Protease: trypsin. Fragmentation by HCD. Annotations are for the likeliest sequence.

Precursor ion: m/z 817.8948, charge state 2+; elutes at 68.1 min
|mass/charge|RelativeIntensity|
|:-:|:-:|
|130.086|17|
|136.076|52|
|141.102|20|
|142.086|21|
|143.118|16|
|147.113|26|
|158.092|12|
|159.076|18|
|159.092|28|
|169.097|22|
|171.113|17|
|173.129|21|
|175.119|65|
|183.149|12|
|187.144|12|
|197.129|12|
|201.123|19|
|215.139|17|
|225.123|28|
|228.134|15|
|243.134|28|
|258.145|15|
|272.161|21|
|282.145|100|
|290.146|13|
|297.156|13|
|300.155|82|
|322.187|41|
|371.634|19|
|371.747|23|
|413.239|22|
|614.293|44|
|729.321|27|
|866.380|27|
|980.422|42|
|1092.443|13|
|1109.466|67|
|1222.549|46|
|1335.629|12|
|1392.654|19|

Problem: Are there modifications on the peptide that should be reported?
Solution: Yes, the following: acetylation on the N-terminus.

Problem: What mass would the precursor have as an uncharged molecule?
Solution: With 1.00728 as the proton mass, (m/z − 1.00728) × 2 = 1633.775 Da.

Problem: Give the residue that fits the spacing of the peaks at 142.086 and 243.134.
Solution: Peak-to-peak difference 101.048; matches threonine (T), residue mass 101.048.

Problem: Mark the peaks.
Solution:
  136.076 imm. Y
  142.086 b1
  143.118 internal GL-CO
  158.092 y1-NH3
  159.076 internal TG
  171.113 internal GL
  175.119 y1
  215.139 a2
  225.123 b2-H2O
  243.134 b2
  272.161 a3
  282.145 b3-H2O
  300.155 b3
  322.187 y2
  413.239 b4
  614.293 y4
  729.321 y5
  866.380 y6
  980.422 y7
  1092.443 y8-NH3
  1109.466 y8
  1222.549 y9
  1335.629 y10
  1392.654 y11

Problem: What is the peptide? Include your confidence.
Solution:
1) [Acetyl]-VTGLIENHDYEFR | 99%

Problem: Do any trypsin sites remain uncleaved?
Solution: The peptide contains none.

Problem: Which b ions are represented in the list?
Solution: b1, b2, b3 and b4.

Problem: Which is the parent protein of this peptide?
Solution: Titin (TTN, Q8WZ42), residues 23725 to 23737.

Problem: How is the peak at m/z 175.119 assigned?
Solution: m/z 175.119: y1, the last residue (R), charge 1+.